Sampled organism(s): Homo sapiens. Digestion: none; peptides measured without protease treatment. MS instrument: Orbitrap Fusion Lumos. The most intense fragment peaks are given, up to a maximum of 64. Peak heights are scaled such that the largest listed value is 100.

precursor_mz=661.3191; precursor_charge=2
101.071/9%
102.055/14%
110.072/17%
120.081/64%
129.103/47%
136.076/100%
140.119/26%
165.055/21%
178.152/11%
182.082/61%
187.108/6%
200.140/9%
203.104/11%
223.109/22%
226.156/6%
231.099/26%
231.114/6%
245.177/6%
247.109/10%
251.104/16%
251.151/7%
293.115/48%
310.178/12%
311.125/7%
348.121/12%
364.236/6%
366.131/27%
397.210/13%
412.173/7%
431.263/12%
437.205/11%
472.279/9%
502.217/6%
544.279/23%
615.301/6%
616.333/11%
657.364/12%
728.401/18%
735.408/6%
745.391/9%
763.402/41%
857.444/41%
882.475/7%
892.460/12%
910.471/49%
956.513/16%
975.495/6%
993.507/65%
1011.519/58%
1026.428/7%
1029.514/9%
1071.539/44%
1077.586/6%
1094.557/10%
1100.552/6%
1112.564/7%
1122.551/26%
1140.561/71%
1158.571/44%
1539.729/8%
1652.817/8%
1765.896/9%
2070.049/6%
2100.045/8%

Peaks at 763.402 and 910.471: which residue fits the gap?
The step is 147.069; phenylalanine (F) has residue mass 147.068 and matches it.

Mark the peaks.
E immonium = 102.055, F immonium = 120.081, Y immonium = 136.076, y1 = 182.082, int. TE-CO = 203.104, int. TE = 231.099, y2-H2O = 293.115, y2 = 311.125, y3 = 412.173, b4 = 472.279, b6 = 616.333, a7 = 735.408, b7-H2O = 745.391, b7 = 763.402, a8 = 882.475, b8-H2O = 892.460, b8 = 910.471, b9-H2O = 993.507, b9 = 1011.519, a10 = 1112.564, b10-H2O = 1122.551, b10 = 1140.561

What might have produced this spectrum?
KTELGSFFTEY, 0.99

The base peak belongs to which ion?
The annotation at m/z 136.076 is Y immonium, which stands for the immonium ion of tyrosine.

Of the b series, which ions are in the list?
b4, b6, b7, b8, b9 and b10.

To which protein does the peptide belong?
Proline-rich protein 5 (PRR5, P85299), residues 76 to 86.